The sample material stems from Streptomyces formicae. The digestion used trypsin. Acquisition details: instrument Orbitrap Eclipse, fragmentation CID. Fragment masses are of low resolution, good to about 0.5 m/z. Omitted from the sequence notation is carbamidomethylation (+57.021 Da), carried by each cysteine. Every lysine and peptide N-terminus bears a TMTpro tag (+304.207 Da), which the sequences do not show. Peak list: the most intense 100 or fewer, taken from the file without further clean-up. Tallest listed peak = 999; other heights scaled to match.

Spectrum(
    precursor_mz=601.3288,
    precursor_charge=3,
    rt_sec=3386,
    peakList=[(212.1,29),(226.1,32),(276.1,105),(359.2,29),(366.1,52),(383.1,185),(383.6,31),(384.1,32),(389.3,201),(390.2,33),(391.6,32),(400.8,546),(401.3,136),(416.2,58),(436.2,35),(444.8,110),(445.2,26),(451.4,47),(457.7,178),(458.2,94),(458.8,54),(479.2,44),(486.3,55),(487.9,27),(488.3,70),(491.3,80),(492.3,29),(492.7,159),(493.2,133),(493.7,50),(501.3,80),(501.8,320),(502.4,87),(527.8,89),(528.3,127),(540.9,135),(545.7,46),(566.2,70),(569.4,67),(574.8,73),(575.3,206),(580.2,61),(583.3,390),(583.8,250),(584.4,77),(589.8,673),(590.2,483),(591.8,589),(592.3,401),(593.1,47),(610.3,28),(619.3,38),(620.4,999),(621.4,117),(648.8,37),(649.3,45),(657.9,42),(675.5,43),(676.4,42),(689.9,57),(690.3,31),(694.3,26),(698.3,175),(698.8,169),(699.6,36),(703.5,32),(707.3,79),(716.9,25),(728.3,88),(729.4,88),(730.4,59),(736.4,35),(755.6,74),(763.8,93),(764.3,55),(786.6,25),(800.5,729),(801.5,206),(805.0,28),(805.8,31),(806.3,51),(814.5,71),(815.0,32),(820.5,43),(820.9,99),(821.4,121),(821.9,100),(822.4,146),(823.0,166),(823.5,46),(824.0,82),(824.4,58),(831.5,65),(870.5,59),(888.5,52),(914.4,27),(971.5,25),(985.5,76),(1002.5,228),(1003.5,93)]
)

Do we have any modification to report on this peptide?
No, none.

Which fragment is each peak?
276.1 y2 +TR
389.3 y3 +L
488.3 y4 +V
575.3 y5 +S
703.5 y6 +Q
800.5 y7 +P
400.8 y7^2+
914.4 y8 +N
457.7 y8^2+
971.5 y9 +G
486.3 y9^2+
591.8 y11^2+ +PN
491.3 b2 +SV
620.4 b3 +E
831.5 b5 +PN
888.5 b6 +G
1002.5 b7 +N
501.8 b7^2+
763.8 b12^2+
870.5 b6-H2O
492.7 b7-H2O^2+
698.3 b11-H2O^2+
390.2 y3 iso1
492.3 b2 iso1
621.4 b3 iso1
801.5 y7 iso1
1003.5 b7 iso1

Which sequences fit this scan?
1. SVEPNGNPQSVLTR | almost certain, 99%

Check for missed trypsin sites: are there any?
No, none.